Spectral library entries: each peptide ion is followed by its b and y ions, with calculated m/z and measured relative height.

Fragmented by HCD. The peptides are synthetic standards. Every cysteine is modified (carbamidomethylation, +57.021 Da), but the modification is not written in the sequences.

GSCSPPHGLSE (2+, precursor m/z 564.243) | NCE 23
145.061	60 (b2)
148.060	81 (y1)
235.092	209 (y2)
305.091	170 (b3)
368.685	11 (y7^2)
392.123	204 (b4)
405.198	12 (y4)
412.201	6 (y8^2)
447.200	29 (b9^2)
489.176	31 (b5)
490.716	80 (b10^2)
492.216	750 (y9^2)
535.732	55 (y10^2)
542.257	29 (y5)
639.310	82 (y6)
723.288	25 (b7)
736.362	999 (y7)
780.309	9 (b8)
823.394	638 (y8)
893.393	199 (b9)
980.425	77 (b10)
983.425	104 (y9)

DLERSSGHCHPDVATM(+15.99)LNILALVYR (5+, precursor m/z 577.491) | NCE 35
175.119	325 (y1)
229.118	80 (b2)
275.671	31 (y4^2)
338.182	148 (y2)
367.732	27 (y6^2)
437.251	267 (y3)
464.530	137 (b12^3)
497.553	116 (b13^3)
521.232	125 (b14^3)
550.335	410 (y4)
554.914	106 (b15^3)
590.252	132 (b10^2)
603.926	125 (b16^3)
621.372	999 (y5)
641.621	25 (b17^3)
679.635	56 (b18^3)
696.292	117 (b12^2)
717.330	42 (b19^3)
734.456	483 (y6)
745.826	76 (b13^2)
781.344	203 (b14^2)
831.868	122 (b15^2)
847.540	83 (y7)
852.971	53 (y15^2)
905.386	259 (b16^2)
923.471	53 (y24^3)
961.928	76 (b17^2)
1018.949	78 (b18^2)
1179.496	22 (b10)

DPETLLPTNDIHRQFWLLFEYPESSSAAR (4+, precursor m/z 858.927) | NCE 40
175.119	195 (y1)
213.087	258 (b2)
246.132	9 (y5^2)
246.156	22 (y2)
317.193	38 (y3)
342.130	198 (b3)
402.696	267 (y8^2)
404.225	62 (y4)
443.177	200 (b4)
484.228	50 (y9^2)
491.257	96 (y5)
556.261	151 (b5)
578.289	474 (y6)
669.345	109 (b6)
696.350	18 (y17^3)
707.332	264 (y7)
804.385	999 (y8)
815.913	15 (b14^2)
889.447	24 (b15^2)
967.448	192 (y9)
982.487	22 (b16^2)
1039.029	19 (b17^2)
1096.491	99 (y10)
1096.516	99 (b10)
1243.559	72 (y11)
1356.643	30 (y12)
1382.677	22 (y23^2)